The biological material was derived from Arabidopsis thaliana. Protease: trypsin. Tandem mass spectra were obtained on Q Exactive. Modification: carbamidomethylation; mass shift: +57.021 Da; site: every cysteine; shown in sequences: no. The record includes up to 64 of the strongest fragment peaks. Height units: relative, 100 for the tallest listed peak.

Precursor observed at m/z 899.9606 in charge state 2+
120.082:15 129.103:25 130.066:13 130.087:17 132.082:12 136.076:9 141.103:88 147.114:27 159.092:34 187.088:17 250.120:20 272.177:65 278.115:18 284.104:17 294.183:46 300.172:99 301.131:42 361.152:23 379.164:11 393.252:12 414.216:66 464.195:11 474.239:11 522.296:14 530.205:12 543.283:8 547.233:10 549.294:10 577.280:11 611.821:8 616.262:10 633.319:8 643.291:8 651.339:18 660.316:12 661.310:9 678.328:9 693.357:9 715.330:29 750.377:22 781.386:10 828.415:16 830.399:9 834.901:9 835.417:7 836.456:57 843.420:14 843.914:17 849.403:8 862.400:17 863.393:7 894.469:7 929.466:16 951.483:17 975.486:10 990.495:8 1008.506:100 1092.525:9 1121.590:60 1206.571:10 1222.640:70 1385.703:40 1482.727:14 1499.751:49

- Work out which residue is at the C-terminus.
  Lysine, written K.

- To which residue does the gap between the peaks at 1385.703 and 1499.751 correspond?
  The two peaks differ by 114.048; this matches asparagine (N), residue mass 114.043.

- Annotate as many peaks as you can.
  {"y1": 147.11, "y2": 294.18, "y3": 393.25, "y4": 522.30, "y5": 651.34, "y7": 836.46, "y8": 951.48, "y9": 1008.51, "y10": 1121.59, "y11": 1222.64, "y11^2": 611.82, "y12": 1385.70, "y12^2": 693.36, "y13": 1499.75, "y13^2": 750.38, "y14^2": 843.42, "b2": 300.17, "b3": 414.22, "b4": 577.28, "b5": 678.33, "y1-H2O": 129.10, "y1-NH3": 130.09, "y9-H2O": 990.50, "y13-NH3": 1482.73, "y14-NH3^2": 834.90, "b5-H2O": 660.32, "a2": 272.18, "int NY-CO": 250.12, "int NY": 278.12, "int WN": 301.13, "int NYT-H2O": 361.15, "int NYT": 379.16, "int WNY": 464.20, "Imm-F": 120.08, "Imm-Y": 136.08, "Imm-W": 159.09, "y14^2 M+1": 843.91}

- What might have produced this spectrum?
  IWNYTLGDGKEEVFK
Reliability: 99%